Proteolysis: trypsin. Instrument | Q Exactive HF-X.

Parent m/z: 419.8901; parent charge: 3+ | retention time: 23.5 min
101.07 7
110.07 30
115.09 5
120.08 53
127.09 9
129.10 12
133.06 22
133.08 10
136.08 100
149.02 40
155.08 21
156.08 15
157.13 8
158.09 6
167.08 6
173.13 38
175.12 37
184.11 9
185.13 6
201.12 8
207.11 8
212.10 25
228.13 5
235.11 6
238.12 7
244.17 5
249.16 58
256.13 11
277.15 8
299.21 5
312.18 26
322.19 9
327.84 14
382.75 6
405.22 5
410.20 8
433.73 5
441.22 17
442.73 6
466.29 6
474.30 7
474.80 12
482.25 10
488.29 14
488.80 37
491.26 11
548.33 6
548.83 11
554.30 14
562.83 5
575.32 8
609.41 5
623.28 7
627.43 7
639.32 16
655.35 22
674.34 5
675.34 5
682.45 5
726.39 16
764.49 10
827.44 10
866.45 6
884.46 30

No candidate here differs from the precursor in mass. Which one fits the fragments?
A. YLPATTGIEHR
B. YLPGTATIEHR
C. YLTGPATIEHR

B; YLPGTATIEHR. Count the b and y ions that match: 8 for A, 11 for B and 8 for C.

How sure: very strong, 99%
Assignments: 110.07 -> H immonium, 127.09 -> int. PG-CO, 136.08 -> Y immonium, 155.08 -> int. PG, 158.09 -> y1-NH3, 175.12 -> y1, 238.12 -> int. PGT-H2O, 249.16 -> a2, 256.13 -> int. PGT, 277.15 -> b2, 312.18 -> y2, 327.84 -> y9³⁺, 405.22 -> y7-H2O²⁺, 433.73 -> y8-H2O²⁺, 441.22 -> y3, 442.73 -> y8²⁺, 482.25 -> y9-H2O²⁺, 491.26 -> y9²⁺, 554.30 -> y4, 655.35 -> y5, 726.39 -> y6, 827.44 -> y7, 866.45 -> y8-H2O, 884.46 -> y8